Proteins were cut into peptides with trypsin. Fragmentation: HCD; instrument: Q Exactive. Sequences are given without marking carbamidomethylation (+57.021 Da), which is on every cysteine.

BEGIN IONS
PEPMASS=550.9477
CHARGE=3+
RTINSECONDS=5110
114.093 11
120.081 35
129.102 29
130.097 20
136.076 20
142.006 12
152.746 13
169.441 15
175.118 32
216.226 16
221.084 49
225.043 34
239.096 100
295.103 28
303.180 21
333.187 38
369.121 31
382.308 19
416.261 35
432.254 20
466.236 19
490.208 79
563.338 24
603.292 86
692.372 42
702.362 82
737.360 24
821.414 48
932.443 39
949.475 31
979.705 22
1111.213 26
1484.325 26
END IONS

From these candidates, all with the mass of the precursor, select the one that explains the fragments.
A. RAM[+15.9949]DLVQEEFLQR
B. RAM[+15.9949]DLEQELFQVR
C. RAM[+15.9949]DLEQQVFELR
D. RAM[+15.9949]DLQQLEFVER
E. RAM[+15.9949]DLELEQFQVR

Answer: A
Matched b and y ions stand at 9 for A, 3 for B, 3 for C, 3 for D and 3 for E.

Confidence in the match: confident, 99%
Peak identities:
| m/z | ion |
|---|---|
| 603.292 | b5 |
| 702.362 | b6 |
| 490.208 | b4 |
| 821.414 | y6 |
| 692.372 | y5 |
| 932.443 | y7-NH3 |
| 416.261 | y3 |
| 120.081 | immonium F |
| 175.118 | y1 |
| 949.475 | y7 |
| 303.180 | y2 |
| 466.236 | y7-H2O++ |